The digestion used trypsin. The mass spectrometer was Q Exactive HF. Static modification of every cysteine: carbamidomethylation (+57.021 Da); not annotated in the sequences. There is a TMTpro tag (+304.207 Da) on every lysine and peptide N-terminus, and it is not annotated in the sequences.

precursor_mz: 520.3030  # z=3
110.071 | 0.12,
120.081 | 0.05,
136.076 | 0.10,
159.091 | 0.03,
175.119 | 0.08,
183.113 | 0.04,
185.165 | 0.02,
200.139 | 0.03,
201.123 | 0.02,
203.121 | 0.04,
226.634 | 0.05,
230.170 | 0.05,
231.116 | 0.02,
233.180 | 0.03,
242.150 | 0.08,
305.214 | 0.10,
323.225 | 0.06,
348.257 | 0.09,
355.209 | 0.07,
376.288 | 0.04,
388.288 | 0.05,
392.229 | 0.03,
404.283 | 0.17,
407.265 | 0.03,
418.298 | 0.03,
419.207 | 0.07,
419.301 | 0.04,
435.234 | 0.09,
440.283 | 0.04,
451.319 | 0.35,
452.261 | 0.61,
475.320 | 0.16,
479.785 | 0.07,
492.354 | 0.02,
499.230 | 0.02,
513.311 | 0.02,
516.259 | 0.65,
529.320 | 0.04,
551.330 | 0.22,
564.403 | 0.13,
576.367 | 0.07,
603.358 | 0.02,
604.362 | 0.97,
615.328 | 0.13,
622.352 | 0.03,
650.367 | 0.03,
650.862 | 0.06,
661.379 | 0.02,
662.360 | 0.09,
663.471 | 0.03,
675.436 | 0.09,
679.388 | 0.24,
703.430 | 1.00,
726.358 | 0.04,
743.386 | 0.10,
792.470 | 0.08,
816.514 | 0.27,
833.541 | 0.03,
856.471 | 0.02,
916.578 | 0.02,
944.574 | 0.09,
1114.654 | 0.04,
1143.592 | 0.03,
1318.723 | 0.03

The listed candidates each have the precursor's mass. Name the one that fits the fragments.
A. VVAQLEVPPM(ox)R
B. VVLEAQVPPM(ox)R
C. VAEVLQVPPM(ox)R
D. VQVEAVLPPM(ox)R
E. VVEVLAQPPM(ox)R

Answer: C
Ion types: b and y; matched: 6 for A, 8 for B, 12 for C, 4 for D and 4 for E.

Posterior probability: 99%
Ions assigned:
  175.12 y1
  419.21 y3
  516.26 y4
  615.33 y5
  743.39 y6
  856.47 y7
  404.28 b1
  475.32 b2
  604.36 b3
  703.43 b4
  816.51 b5
  944.57 b6
  355.21 y3-CH4SO
  452.26 y4-CH4SO
  499.23 y4-NH3
  551.33 y5-CH4SO
  679.39 y6-CH4SO
  726.36 y6-NH3
  792.47 y7-CH4SO
  376.29 a1
  576.37 a3
  675.44 a4
  916.58 a6
  242.15 internal LQ
  305.21 cleaved tag